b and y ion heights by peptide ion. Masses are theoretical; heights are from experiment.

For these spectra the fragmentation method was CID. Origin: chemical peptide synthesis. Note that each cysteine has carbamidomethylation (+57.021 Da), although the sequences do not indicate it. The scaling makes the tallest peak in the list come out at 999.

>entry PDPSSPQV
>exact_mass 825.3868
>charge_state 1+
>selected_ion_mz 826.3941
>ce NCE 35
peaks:
[310.140,10] b3|[343.198,500] y3|[397.172,20] b4|[430.230,120] y4|[484.204,210] b5|[581.257,30] b6|[614.314,999] y6|[709.315,150] b7|[729.341,40] y7

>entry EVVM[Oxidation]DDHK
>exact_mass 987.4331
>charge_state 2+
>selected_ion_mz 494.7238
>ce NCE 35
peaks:
[147.113,143] y1|[229.118,285] b2|[284.172,285] y2|[331.134,143] y5^2+|[380.668,380] y6^2+|[399.199,380] y3|[421.671,190] b7^2+|[430.203,143] y7^2+|[475.222,999] b4|[514.226,48] y4
[590.249,333] b5|[661.261,476] y5|[705.276,143] b6|[760.329,761] y6|[842.335,238] b7

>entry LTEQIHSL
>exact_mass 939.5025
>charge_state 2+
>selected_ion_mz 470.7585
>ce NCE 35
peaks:
[215.139,370] b2|[219.134,70] y2|[235.142,10] y4^2+|[344.182,40] b3|[356.193,240] y3|[361.695,30] b6^2+|[363.693,110] y6^2+|[405.211,300] b7^2+|[414.217,270] y7^2+|[585.324,120] b5
[597.336,200] y5|[722.383,100] b6|[726.378,999] y6|[809.415,140] b7|[827.426,200] y7

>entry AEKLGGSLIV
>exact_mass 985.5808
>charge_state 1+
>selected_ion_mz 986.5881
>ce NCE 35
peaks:
[442.266,70] b4|[499.287,50] b5|[556.309,260] b6|[643.341,80] b7|[658.413,50] y7|[756.425,370] b8|[786.508,140] y8|[869.509,999] b9

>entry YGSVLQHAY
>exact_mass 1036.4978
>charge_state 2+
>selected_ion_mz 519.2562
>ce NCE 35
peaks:
[182.081,150] y1|[221.092,260] b2|[253.118,70] y2|[308.124,200] b3|[316.164,40] y5^2+|[390.177,380] y3|[393.201,20] b7^2+|[407.193,110] b4|[409.214,50] y7^2+|[428.719,160] b8^2+
[437.725,30] y8^2+|[631.320,999] y5|[648.335,80] b6|[730.388,300] y6|[785.394,90] b7|[817.420,440] y7|[856.431,190] b8|[874.442,170] y8